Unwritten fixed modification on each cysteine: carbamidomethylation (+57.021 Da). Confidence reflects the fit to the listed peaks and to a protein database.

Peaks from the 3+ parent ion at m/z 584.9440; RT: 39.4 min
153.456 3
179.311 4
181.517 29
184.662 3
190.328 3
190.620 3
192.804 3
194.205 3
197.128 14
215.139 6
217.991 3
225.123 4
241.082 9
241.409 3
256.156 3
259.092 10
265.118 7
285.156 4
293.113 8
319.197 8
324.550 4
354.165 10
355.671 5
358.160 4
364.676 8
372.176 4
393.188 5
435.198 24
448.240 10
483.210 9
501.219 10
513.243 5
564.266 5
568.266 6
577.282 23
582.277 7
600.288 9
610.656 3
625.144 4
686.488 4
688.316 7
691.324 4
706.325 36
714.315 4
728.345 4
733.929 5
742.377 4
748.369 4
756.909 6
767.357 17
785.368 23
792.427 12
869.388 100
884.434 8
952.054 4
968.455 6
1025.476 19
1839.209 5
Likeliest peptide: ELEEVQGVYEEETAK (confident)
Modified residues: none
Elemental formula: C75H117N17O31
Precursor error: +0.0 ppm
Protein match: Uncharacterized protein (CHLRE_17g723200v5, A0A2K3CQF5)
Position in protein: 236-250
Species: Chlamydomonas reinhardtii
Neutral mass: 1751.810 Da
Stretches of unproven order: E1-E3, T13-K15
Peak identities: 319.197 = y3, 448.240 = y4, 577.282 = y5, 706.325 = y6, 869.388 = y7, 435.198 = y7²⁺, 968.455 = y8, 1025.476 = y9, 513.243 = y9²⁺, 691.324 = y12²⁺, 372.176 = b3, 501.219 = b4, 600.288 = b5, 728.345 = b6, 785.368 = b7, 884.434 = b8, 688.316 = y6-H2O, 568.266 = y10-H2O²⁺, 225.123 = b2-H2O, 354.165 = b3-H2O, 483.210 = b4-H2O, 582.277 = b5-H2O, 767.357 = b7-H2O, 215.139 = a2, 241.082 = int(EE-H2O), 259.092 = int(EE), 265.118 = int(YE-CO), 285.156 = int(VQG), 293.113 = int(YE), 358.160 = int(EEV)

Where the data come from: Taxon: Chlamydomonas reinhardtii. Recorded for this sample: strain: CC-4422 (dhc1b-3, mt+); genotype: dhc1b-3 temperature-sensitive dynein-2 heavy chain mutant; material: cilia; treatment: 34 °C for 10 hours, in situ DSSO cross-linking; medium: Tris-acetate-phosphate (TAP); extract: DSSO cross-linked peptides, size exclusion chromatography fraction; fraction: SEC C4. Cleavage enzyme: trypsin. Instrument used: Orbitrap Eclipse.